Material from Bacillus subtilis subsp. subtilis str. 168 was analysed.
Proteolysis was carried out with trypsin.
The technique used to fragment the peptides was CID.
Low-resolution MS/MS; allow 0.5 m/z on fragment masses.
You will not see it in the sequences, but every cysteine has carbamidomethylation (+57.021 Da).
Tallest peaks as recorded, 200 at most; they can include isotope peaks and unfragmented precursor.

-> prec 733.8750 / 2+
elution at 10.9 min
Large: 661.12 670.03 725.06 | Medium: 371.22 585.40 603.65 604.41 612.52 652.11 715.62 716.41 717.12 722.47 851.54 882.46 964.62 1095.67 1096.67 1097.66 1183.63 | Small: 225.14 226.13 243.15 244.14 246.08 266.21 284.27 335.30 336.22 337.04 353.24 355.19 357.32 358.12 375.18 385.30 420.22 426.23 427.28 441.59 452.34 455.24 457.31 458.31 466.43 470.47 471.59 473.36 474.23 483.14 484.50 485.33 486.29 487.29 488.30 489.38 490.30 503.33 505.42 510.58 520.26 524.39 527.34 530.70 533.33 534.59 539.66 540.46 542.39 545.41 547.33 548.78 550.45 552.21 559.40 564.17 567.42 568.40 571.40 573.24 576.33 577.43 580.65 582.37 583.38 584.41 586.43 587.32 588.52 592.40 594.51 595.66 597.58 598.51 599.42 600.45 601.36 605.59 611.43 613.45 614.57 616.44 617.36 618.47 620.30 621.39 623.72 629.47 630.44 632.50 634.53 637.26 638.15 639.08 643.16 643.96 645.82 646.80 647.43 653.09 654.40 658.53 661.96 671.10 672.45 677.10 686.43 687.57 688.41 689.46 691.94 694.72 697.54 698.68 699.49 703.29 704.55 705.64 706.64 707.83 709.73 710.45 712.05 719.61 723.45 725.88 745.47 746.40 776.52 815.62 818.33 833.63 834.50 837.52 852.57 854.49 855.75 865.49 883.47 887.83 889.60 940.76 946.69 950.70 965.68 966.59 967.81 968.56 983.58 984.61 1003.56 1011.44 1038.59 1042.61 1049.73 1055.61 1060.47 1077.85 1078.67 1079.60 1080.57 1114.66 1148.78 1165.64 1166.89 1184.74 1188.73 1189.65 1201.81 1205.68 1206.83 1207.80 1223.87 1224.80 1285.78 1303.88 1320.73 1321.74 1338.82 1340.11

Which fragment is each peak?
226.13 is b2-H2O, 244.14 is b2, 266.21 is y2-H2O, 355.19 is b3-NH3, 371.22 is y3, 484.50 is y4, 503.33 is b4, 567.42 is y5-H2O, 585.40 is y5, 586.43 is y5 M+1, 603.65 is y10-H2O(2+), 612.52 is y10(2+), 616.44 is b5, 652.11 is b11-H2O(2+), 661.12 is b11(2+) or y11-H2O(2+), 670.03 is y11(2+), 704.55 is y6-H2O, 705.64 is y6-H2O M+1, 722.47 is y6, 723.45 is y6 M+1, 725.06 is prec-H2O(2+), 745.47 is b6, 746.40 is b6 M+1, 851.54 is y7, 852.57 is y7 M+1, 865.49 is b7-NH3, 882.46 is b7, 883.47 is b7 M+1, 946.69 is y8-H2O, 964.62 is y8, 983.58 is b8, 1095.67 is y9, 1096.67 is b9, 1097.66 is b9 M+1, 1165.64 is b10-H2O, 1183.63 is b10, 1184.74 is b10 M+1, 1205.68 is y10-H2O, 1223.87 is y10, 1224.80 is y10 M+1, 1338.82 is y11

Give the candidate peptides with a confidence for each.
KDQMIEHTISHK
Certainty: 0.99

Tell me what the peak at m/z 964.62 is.
Peak at m/z 964.62, assigned y8: the last 8 residues (IEHTISHK), charge 1+.

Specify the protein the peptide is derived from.
DNA-directed RNA polymerase subunit omega (rpoZ, O35011), residues 34 to 45.

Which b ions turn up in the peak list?
b2, b4, b5, b6, b7, b8, b9 and b10.

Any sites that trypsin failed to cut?
Uncut after K1; total 1.